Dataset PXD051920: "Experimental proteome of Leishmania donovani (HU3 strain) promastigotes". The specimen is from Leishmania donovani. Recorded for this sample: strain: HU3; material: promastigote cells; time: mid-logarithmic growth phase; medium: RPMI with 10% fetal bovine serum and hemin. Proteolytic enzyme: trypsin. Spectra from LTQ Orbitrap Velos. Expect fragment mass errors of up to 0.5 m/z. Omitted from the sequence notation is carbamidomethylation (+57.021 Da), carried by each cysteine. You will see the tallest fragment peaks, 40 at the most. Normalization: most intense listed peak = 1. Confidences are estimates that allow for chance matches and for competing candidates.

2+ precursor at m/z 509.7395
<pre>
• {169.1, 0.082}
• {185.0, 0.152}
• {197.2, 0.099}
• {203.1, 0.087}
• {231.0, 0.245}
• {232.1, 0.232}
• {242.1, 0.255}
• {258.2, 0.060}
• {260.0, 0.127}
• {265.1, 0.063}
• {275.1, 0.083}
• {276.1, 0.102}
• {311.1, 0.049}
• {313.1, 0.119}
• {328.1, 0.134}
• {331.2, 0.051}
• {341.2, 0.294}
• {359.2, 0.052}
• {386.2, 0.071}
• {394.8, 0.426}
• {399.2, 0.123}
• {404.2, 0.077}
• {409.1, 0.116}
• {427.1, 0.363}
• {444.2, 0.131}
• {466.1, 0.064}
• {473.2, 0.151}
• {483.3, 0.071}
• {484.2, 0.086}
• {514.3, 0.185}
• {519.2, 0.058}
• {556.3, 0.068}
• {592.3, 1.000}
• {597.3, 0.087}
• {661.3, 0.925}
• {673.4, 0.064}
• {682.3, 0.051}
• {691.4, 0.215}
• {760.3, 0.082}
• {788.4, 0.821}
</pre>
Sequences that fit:
1. DDPVSTEQK (prob. 0.99)
Modified residues: none; Chemical formula: C41H67N11O19; Calculated monoisotopic mass: 1017.4615 Da; Error: +2.9 ppm; Intensity explained: 54%; Bonds covered: 6 of 8; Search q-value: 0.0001; Neutral mass: 1017.464 Da
Interpreted peaks:
275.1 y2
404.2 y3
592.3 y5
691.4 y6
788.4 y7
394.8 y7++
231.0 b2
328.1 b3
427.1 b4
514.3 b5
258.2 y2-NH3
386.2 y3-H2O
673.4 y6-H2O
311.1 b3-NH3
409.1 b4-H2O
597.3 b6-H2O
203.1 a2